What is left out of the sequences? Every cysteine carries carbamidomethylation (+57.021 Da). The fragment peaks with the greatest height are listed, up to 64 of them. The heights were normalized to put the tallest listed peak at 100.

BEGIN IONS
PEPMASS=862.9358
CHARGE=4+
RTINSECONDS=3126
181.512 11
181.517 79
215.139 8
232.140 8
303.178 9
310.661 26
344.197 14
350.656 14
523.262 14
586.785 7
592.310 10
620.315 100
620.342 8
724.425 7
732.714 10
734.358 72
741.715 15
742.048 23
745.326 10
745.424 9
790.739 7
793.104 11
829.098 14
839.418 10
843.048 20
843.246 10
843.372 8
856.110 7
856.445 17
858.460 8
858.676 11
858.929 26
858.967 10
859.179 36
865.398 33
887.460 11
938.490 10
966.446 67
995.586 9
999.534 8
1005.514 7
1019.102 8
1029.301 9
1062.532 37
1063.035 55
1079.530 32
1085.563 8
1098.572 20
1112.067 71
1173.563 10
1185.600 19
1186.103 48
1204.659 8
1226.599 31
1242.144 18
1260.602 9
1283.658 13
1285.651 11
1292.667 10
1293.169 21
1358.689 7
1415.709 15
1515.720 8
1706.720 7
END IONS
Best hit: VKSFFFEGTELPLRPTCNVFITMNPGYAGR (0.90)
Chemical formula: C158H238N40O43S2
Theoretical neutral mass: 3447.7108 Da
Share of listed intensity explained: 66%
Bonds covered: 13 of 29
Protein: AAA+ ATPase domain-containing protein (CHLRE_16g685450v5, A0A2K3CUR8)
Protein's organism: Chlamydomonas reinhardtii
Neutral mass: 3447.714 Da
Assigned peaks: 232.14 -> y2, 303.18 -> y3, 523.26 -> y5, 620.32 -> y6, 310.66 -> y6^2, 734.36 -> y7, 865.40 -> y8, 966.45 -> y9, 1079.53 -> y10, 1226.60 -> y11, 586.79 -> b10^2, 1285.65 -> b11, 1005.51 -> b17^2, 1062.53 -> b18^2, 1112.07 -> b19^2, 741.72 -> b19^3, 1185.60 -> b20^2, 790.74 -> b20^3, 1242.14 -> b21^2, 1292.67 -> b22^2, 592.31 -> b5-NH3, 1283.66 -> b22-H2O^2, 858.68 -> precursor-NH3^4, 215.14 -> int. IT, 742.05 -> b19^3 13C, 858.93 -> precursor-NH3^4 13C, 859.18 -> precursor-NH3^4 13C2, 1063.04 -> b18^2 13C, 1186.10 -> b20^2 13C, 1293.17 -> b22^2 13C

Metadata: Species of origin: Chlamydomonas reinhardtii. Protease for the digest: trypsin. Instrument | Orbitrap Eclipse.